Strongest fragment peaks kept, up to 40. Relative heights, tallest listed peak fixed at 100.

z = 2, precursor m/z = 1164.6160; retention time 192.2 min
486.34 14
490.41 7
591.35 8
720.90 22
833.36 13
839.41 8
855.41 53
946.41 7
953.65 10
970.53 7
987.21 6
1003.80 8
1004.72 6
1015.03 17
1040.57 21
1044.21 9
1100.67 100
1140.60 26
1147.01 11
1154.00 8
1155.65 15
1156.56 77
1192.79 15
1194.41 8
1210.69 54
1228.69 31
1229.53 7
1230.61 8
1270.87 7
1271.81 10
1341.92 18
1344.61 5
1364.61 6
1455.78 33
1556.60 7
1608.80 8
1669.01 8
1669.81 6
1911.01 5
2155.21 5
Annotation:
490.41: y4
591.35: y5
833.36: y7
946.41: y8
1003.80: y9
1100.67: y10
1270.87: y12
1341.92: y13
1455.78: y14
1669.01: y16
1015.03: y20(2+)
1228.69: b13
1608.80: b17
486.34: b5-H2O
855.41: b9-H2O
970.53: b10-NH3
1040.57: b11-H2O
1140.60: b12-NH3
1210.69: b13-H2O
1364.61: b15-H2O
1155.65: p-H2O(2+)
1156.56: p-NH3(2+)
1004.72: y9 13C
1229.53: b13 13C
1669.81: y16 13C
Sequence: ELGGFGVNVNAVAPGLIETAMLR, probability 99%
Modified residues: none | Calculated mass: 2327.2308 Da | Mass error: -5.7 ppm | Backbone bonds with an ion: 12 of 22 | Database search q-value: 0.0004 | Order taken from the database: E1-G3, G4-V7, N8-V9, V12-A13, A20-R23

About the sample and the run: The sample derives from Desulfococcus multivorans DSM 2059. The protease used was trypsin. Spectra from Bruker Daltonics amaZon series. MS2 resolution: low (0.5 m/z tolerance).